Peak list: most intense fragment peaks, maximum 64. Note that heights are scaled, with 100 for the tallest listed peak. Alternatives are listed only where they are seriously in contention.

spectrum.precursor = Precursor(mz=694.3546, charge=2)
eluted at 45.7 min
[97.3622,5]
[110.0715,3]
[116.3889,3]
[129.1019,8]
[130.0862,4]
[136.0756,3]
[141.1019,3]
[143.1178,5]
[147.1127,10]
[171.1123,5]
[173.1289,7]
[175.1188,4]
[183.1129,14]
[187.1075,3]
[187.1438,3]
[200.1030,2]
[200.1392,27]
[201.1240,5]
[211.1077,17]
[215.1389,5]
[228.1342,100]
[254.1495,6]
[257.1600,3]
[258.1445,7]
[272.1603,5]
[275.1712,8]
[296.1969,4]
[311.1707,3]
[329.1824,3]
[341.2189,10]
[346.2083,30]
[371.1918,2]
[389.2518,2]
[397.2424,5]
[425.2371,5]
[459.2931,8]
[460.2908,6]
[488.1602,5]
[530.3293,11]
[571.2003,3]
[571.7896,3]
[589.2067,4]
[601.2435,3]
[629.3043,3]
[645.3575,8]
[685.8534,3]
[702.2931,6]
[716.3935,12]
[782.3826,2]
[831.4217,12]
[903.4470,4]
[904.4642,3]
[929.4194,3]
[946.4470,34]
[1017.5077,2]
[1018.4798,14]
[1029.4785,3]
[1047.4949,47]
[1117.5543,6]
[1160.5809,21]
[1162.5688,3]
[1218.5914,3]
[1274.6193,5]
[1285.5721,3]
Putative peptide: INLTDDADAIAQK
Conf.: 0.99
Lower-ranked matches: none in contention
Monoisotopic mass: 1386.6991 Da | Precursor mass error: -3.2 ppm | Matched intensity: 73% | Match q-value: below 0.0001 | Source protein: Tryptophan--tRNA ligase (trpS, A1B925) | Measured neutral mass: 1386.695 Da | Order not shown by the fragments: none
Matched peaks:
[97.3622,5] <?>
[110.0715,3] <?>
[116.3889,3] <?>
[129.1019,8] <y1-H2O>
[130.0862,4] <y1-NH3>
[136.0756,3] <?>
[141.1019,3] <?>
[143.1178,5] <?>
[147.1127,10] <y1>
[171.1123,5] <?>
[173.1289,7] <?>
[175.1188,4] <?>
[183.1129,14] <?>
[187.1075,3] <?>
[187.1438,3] <int LT-CO>
[200.1030,2] <int AQ>
[200.1392,27] <a2>
[201.1240,5] <?>
[211.1077,17] <b2-NH3>
[215.1389,5] <int LT>
[228.1342,100] <b2>
[254.1495,6] <?>
[257.1600,3] <y2-H2O>
[258.1445,7] <y2-NH3>
[272.1603,5] <?>
[275.1712,8] <y2>
[296.1969,4] <?>
[311.1707,3] <?>
[329.1824,3] <y3-NH3>
[341.2189,10] <b3>
[346.2083,30] <y3>
[371.1918,2] <int ADAI>
[389.2518,2] <?>
[397.2424,5] <?>
[425.2371,5] <b4-NH3>
[459.2931,8] <y4>
[460.2908,6] <?>
[488.1602,5] <?>
[530.3293,11] <y5>
[571.2003,3] <?>
[571.7896,3] <y11-H2O++>
[589.2067,4] <?>
[601.2435,3] <?>
[629.3043,3] <y12-NH3++>
[645.3575,8] <y6>
[685.8534,3] <?>
[702.2931,6] <?>
[716.3935,12] <y7>
[782.3826,2] <?>
[831.4217,12] <y8>
[903.4470,4] <?>
[904.4642,3] <?>
[929.4194,3] <b9>
[946.4470,34] <y9>
[1017.5077,2] <?>
[1018.4798,14] <?>
[1029.4785,3] <y10-H2O>
[1047.4949,47] <y10>
[1117.5543,6] <?>
[1160.5809,21] <y11>
[1162.5688,3] <?>
[1218.5914,3] <?>
[1274.6193,5] <y12>
[1285.5721,3] <?>

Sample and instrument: The material is from Paracoccus denitrificans SD1. Sample details: material: cells. Digest: trypsin. Spectra were acquired by HCD fragmentation; the instrument was Orbitrap Exploris 480.